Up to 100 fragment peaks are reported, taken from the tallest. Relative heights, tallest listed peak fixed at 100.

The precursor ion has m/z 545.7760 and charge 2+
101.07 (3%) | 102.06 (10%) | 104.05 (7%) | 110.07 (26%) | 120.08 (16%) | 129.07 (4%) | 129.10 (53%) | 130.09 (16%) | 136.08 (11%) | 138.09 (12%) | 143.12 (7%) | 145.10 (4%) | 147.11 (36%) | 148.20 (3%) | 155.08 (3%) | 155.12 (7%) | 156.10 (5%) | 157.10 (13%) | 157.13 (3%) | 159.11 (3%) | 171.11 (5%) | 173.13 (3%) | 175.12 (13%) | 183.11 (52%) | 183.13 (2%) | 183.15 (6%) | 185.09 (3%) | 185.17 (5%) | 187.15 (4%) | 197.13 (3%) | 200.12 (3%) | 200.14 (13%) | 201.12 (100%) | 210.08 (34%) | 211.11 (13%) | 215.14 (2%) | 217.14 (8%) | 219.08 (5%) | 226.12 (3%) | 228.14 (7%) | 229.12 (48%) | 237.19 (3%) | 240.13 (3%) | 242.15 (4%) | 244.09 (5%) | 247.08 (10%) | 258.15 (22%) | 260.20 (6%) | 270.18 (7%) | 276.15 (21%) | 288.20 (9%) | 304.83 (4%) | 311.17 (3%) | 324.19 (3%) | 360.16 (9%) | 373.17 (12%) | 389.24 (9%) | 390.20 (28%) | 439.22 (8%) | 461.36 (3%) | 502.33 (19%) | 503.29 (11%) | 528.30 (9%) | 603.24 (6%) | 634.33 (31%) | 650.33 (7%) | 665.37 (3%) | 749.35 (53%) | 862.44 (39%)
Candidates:
* EVIDMINEK | 99%
PTMs: none; Formula: C46H79N11O17S; Error: -0.2 ppm; Intensity explained: 61%; Bond coverage: 7 of 8; Observed mass: 1089.537 Da; Order not fixed by the main ion series: E1-V2
Assignments: a1 at 102.06, imm(M) at 104.05, y1-H2O at 129.10, y1-NH3 at 130.09, y1 at 147.11, int(IN-CO) at 200.14, a2 at 201.12, b2-H2O at 211.11, int(DM-CO) at 219.08, int(IN) at 228.14, b2 at 229.12, int(NE) at 244.09, int(DM) at 247.08, y2-H2O at 258.15, y2 at 276.15, b3-H2O at 324.19, int(IDM) at 360.16, y3-NH3 at 373.17, y3 at 390.20, b4-H2O at 439.22, y4 at 503.29, y5 at 634.33, y6 at 749.35, y7 at 862.44

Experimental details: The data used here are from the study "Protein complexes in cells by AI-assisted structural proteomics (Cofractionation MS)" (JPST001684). The sample was taken from Bacillus subtilis subsp. subtilis str. 168. Sample conditions: strain: 168. Proteolysis: trypsin. Which instrument? Q Exactive.